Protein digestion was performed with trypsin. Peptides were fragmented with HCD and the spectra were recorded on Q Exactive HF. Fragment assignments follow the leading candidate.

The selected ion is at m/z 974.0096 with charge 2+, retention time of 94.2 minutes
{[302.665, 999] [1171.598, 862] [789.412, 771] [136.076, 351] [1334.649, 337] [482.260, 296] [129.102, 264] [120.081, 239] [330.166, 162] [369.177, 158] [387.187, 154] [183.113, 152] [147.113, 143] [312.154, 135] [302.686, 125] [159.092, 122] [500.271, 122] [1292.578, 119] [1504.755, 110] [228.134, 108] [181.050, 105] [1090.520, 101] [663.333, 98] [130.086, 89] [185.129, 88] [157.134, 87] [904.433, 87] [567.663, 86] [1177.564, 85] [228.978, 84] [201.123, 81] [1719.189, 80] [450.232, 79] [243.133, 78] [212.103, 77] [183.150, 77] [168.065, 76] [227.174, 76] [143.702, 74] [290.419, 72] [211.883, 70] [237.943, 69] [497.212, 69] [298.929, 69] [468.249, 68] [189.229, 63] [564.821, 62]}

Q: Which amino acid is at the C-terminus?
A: R, that is, arginine.

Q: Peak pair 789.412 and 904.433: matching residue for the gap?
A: Subtraction gives 115.021, which matches the residue mass of aspartate (D) (115.027).

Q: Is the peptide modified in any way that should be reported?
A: No modification to report.

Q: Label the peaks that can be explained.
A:
y4 450.23
y7 +PLE 789.41
y8 +D 904.43
y11 +PAV 1171.60
y12 +Y 1334.65
y14 +GI 1504.76
b2 +IS 201.12
b3 +E 330.17
b5 +LG 500.27
b2-H2O 183.11
b3-H2O 312.15
b5-H2O 482.26
int(EL) 243.13
int(SELG) 387.19
imm Y 136.08

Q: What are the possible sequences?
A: ISELGIYPAVDPLESTSR - very strong

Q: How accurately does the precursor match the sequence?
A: The theoretical m/z is 974.0071, which gives an error of +2.6 ppm.

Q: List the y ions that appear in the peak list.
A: y4, y7, y8, y11, y12 and y14.